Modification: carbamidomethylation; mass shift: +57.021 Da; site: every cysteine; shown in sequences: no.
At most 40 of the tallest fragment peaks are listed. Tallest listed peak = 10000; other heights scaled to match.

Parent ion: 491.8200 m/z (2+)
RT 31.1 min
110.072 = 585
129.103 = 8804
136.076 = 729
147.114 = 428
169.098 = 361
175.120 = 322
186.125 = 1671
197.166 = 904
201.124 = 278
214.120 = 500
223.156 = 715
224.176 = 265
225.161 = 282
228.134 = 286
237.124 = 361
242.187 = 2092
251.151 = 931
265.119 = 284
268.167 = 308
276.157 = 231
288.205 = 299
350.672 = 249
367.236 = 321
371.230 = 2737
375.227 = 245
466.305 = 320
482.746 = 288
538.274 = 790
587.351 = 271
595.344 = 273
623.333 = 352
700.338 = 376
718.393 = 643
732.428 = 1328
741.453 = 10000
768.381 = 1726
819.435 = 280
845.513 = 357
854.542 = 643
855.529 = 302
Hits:
#1 KIPAVVVEK	99%
Mods: none
Precursor error: +3.2 ppm
Explained intensity: 65%
Source protein: Cytoplasmic dynein 1 light intermediate chain 1 (DYNC1LI1, Q9Y6G9)
Position in protein: 310-318
Stretches of unproven order: P3-V6
Ions assigned:
* 129.103 = y1-H2O
* 147.114 = y1
* 169.098 = int. PA
* 224.176 = b2-H2O
* 225.161 = b2-NH3
* 242.187 = b2
* 268.167 = int. PAV
* 276.157 = y2
* 367.236 = int. PAVV
* 371.230 = y7²⁺
* 375.227 = y3
* 466.305 = int. PAVVV
* 595.344 = int. PAVVVE
* 741.453 = y7
* 854.542 = y8

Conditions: The biological source of the sample is Homo sapiens. The peptide ions were fragmented by HCD.